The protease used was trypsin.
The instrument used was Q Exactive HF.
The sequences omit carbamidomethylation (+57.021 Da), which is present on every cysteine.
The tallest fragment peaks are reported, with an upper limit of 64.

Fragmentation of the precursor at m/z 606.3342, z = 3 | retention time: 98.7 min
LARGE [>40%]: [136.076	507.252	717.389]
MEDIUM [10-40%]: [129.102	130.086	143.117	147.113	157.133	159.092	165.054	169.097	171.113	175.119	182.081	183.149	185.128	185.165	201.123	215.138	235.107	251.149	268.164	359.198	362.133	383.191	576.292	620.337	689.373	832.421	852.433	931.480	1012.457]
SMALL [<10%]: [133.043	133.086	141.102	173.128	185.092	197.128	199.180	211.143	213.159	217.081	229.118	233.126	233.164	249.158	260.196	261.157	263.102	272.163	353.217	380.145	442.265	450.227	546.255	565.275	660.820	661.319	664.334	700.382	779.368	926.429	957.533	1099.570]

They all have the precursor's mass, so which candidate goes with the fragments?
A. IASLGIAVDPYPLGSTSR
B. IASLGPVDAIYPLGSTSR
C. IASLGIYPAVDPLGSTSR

C, peptide IASLGIYPAVDPLGSTSR. Counting the matched b and y ions gives 9 for A, 9 for B and 12 for C.

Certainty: 0.99
Fragment annotation: 136.076 (imm(Y)), 157.133 (a2), 175.119 (y1), 185.128 (b2), 268.164 (internal PAV), 272.163 (b3), 359.198 (y7²⁺), 383.191 (internal PAVD), 442.265 (b5), 450.227 (y4), 507.252 (y5), 620.337 (y6), 717.389 (y7), 832.421 (y8), 931.480 (y9), 1099.570 (y11)